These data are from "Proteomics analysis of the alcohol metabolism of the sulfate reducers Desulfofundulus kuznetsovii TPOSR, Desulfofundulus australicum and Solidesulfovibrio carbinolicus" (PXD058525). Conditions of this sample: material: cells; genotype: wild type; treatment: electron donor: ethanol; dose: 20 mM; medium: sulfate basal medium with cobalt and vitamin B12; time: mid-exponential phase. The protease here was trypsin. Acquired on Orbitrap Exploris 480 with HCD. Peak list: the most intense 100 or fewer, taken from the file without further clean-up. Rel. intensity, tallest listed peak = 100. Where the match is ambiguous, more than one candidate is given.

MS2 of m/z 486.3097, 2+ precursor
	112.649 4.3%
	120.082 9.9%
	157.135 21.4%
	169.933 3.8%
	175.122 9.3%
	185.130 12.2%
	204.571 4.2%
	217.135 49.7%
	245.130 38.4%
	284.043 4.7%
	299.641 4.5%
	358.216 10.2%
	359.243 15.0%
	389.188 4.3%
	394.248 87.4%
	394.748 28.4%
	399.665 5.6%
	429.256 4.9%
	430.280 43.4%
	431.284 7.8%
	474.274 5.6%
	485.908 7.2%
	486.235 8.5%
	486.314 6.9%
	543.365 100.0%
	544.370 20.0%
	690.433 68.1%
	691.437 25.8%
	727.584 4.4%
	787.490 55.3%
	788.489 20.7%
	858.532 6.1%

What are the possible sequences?
* LAPFLALAR (0.99)

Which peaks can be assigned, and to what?
imm. F	120.082
a2	157.135
y1	175.122
b2	185.130
internal PF-CO	217.135
internal PF	245.130
internal PFL	358.216
y3	359.243
y7^2	394.248
y7^2+i	394.748
b4	429.256
y4	430.280
y4+i	431.284
y5	543.365
y5+i	544.370
y6	690.433
y6+i	691.437
y7	787.490
y7+i	788.489
y8	858.532

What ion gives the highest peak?
That peak, m/z 543.365, is y5: the last 5 residues (LALAR), charge 1+.

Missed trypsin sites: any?
None present.

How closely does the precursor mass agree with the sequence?
Compared with the calculated m/z (486.3055), the error amounts to +8.7 ppm.

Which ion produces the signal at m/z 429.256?
Identity of m/z 429.256: b4 - the first 4 residues (LAPF), charge 1+.